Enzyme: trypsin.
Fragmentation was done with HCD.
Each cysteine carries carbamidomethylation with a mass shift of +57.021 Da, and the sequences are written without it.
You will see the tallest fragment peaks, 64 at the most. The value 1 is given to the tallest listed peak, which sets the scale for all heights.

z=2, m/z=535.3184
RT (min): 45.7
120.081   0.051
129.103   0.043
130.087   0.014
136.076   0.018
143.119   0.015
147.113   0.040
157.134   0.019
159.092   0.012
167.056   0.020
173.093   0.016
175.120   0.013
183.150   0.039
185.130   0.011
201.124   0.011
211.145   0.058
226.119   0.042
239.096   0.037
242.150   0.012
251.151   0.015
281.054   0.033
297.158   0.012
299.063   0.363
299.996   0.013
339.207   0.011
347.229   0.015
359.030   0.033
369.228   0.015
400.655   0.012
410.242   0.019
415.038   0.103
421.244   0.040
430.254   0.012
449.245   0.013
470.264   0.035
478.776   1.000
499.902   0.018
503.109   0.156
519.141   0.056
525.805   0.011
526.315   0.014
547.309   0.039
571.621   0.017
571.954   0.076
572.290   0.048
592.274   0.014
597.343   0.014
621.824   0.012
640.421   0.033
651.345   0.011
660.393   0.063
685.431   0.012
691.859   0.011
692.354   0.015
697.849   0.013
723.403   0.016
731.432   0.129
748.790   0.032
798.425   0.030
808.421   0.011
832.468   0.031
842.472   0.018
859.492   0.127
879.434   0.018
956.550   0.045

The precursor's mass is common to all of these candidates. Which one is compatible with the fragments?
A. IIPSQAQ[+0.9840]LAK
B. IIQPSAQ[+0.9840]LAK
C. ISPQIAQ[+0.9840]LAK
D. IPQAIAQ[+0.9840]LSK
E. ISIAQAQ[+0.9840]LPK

It is D, IPQAIAQ[+0.9840]LSK. Matched b and y fragment ions: 3 for A, 3 for B, 4 for C, 13 for D and 4 for E.

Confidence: 99%
Peak labels: y1-18 = 129.103, y1-17 = 130.087, y1 = 147.113, internal AI-28 = 157.134, a2 = 183.150, internal AI = 185.130, internal LS = 201.124, b2 = 211.145, internal PQ = 226.119, internal PQA = 297.158, b3 = 339.207, y3 = 347.229, b4 = 410.242, y8-18^2+ = 421.244, y8^2+ = 430.254, y9-17^2+ = 470.264, y9^2+ = 478.776, prec-18^2+ = 526.315, y5 = 547.309, y6 = 660.393, b7 = 723.403, y7 = 731.432, y8-17 = 842.472, y8 = 859.492, y9 = 956.550